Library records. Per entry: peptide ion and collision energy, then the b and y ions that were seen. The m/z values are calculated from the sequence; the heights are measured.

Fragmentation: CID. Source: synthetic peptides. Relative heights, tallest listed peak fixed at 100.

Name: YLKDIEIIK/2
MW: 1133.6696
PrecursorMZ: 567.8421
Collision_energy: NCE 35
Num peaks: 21
260.197 8 y2
277.155 9 b2
308.207 1 y5++
317.184 1 b5++
365.721 1 y6++
373.281 12 y3
405.250 2 b3
429.768 65 y7++
438.247 1 b7++
486.310 17 y8++
494.789 1 b8++
502.324 8 y4
520.277 13 b4
615.408 18 y5
633.361 4 b5
730.435 67 y6
762.403 11 b6
858.529 100 y7
875.487 20 b7
971.614 5 y8
988.571 22 b8

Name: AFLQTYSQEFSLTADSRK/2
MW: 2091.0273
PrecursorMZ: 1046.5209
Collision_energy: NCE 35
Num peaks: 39
303.214 1 y2
332.197 4 b3
390.246 48 y3
460.255 3 b4
505.273 14 y4
561.303 6 b5
576.310 19 y5
577.296 6 y10++
641.325 1 y11++
677.358 50 y6
684.841 3 y12++
724.366 7 b6
766.373 8 y13++
790.442 29 y7
811.398 5 b7
816.897 19 y14++
877.474 64 y8
880.926 30 y15++
937.468 65 y16++
939.457 13 b8
973.468 14 b17++
1011.002 15 y17++
1024.542 100 y9
1068.500 10 b9
1153.585 43 y10
1215.568 10 b10
1281.643 33 y11
1302.600 5 b11
1368.675 90 y12
1415.684 6 b12
1516.732 4 b13
1531.739 48 y13
1587.769 2 b14
1632.786 39 y14
1702.796 11 b15
1760.845 9 y15
1789.828 2 b16
1873.929 2 y16
1945.929 1 b17

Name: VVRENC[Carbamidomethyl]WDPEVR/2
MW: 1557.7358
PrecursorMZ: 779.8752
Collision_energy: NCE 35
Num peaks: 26
274.187 14 y2
355.245 1 b3
401.198 1 y6++
403.230 1 y3
481.213 1 y7++
484.288 1 b4
500.283 66 y4
530.237 1 b8++
538.235 1 y8++
598.331 1 b5
602.756 1 y9++
615.310 1 y5
643.285 1 b10++
680.807 1 y10++
692.819 1 b11++
730.341 1 y11++
758.361 1 b6
801.389 1 y6
944.441 1 b7
961.420 1 y7
1059.468 100 b8
1075.463 1 y8
1156.520 1 b9
1204.505 1 y9
1285.563 8 b10
1384.631 2 b11

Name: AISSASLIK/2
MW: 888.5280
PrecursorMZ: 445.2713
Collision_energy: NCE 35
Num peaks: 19
147.113 2 y1
185.128 24 b2
260.197 1 y2
266.179 1 y5++
272.160 3 b3
309.695 1 y6++
353.211 2 y7++
359.193 1 b4
373.281 1 y3
409.753 1 y8++
430.230 2 b5
460.313 3 y4
517.262 1 b6
531.350 3 y5
618.382 6 y6
630.346 1 b7
705.414 100 y7
743.430 5 b8
818.498 1 y8

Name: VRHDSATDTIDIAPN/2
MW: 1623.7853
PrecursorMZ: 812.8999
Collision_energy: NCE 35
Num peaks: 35
230.114 7 y2
256.177 1 b2
301.151 13 y3
384.193 1 b7++
393.236 1 b3
414.235 2 y4
441.707 1 b8++
492.231 1 b9++
508.263 4 b4
529.262 2 y5
548.773 1 b10++
595.295 2 b5
606.286 26 b11++
642.346 2 y6
662.828 35 b12++
666.332 3 b6
685.315 1 y13++
698.347 65 b13++
743.393 3 y7
746.873 12 b14++
763.366 1 y14++
767.379 3 b7
858.420 1 y8
882.406 11 b8
959.468 1 y9
983.454 2 b9
1030.505 1 y10
1096.538 15 b10
1117.537 1 y11
1211.565 16 b11
1232.564 1 y12
1324.649 42 b12
1369.623 2 y13
1395.686 100 b13
1525.724 1 y14

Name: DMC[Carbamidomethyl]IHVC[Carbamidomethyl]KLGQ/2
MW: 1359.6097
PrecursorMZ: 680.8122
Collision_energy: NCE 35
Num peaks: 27
204.098 3 y2
247.075 5 b2
303.157 1 y5++
317.182 8 y3
329.128 1 b5++
407.105 36 b3
421.221 21 y7++
445.277 17 y4
477.763 6 y8++
520.189 8 b4
522.725 5 b8++
557.778 50 y9++
579.267 44 b9++
605.308 71 y5
607.778 34 b10++
623.299 60 y10++
657.248 47 b5
704.376 47 y6
756.317 59 b6
841.435 100 y7
916.347 29 b7
954.519 21 y8
1044.442 24 b8
1114.550 5 y9
1157.526 13 b9
1214.548 26 b10
1245.590 1 y10